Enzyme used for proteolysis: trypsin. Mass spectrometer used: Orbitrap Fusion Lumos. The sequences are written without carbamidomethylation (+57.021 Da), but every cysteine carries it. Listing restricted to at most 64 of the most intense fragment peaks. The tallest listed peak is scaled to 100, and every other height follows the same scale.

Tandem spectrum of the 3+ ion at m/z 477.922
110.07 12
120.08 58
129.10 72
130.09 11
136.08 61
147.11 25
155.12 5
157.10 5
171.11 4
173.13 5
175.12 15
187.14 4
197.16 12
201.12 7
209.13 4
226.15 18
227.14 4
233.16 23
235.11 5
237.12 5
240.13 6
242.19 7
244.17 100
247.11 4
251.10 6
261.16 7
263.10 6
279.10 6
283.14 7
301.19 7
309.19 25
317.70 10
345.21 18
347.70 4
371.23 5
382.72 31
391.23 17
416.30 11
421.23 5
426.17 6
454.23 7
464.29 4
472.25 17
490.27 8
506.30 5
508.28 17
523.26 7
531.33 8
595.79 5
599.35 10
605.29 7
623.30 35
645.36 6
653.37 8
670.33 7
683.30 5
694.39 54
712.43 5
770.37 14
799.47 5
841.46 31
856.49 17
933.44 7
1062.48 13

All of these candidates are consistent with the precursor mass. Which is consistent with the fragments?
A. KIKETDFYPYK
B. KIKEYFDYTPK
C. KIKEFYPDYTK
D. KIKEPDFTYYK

Choose B, KIKEYFDYTPK.

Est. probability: 99%
Peak identities: {"y1": 147.11, "y2": 244.17, "y3": 345.21, "y4": 508.28, "y5": 623.30, "y6": 770.37, "y7": 933.44, "y8": 1062.48, "y9++": 595.79, "b2": 242.19, "y1-H2O": 129.10, "y1-NH3": 130.09, "y2-H2O": 226.15, "y2-NH3": 227.14, "y4-H2O": 490.27, "y5-H2O": 605.29, "b5-NH3": 645.36, "b7-NH3++": 454.23, "parent-NH3+++": 472.25, "FD-CO internal": 235.11, "DY-CO internal": 251.10, "FD internal": 263.10, "DY internal": 279.10, "IKE internal": 371.23, "YFD internal": 426.17, "immonium F": 120.08, "immonium Y": 136.08}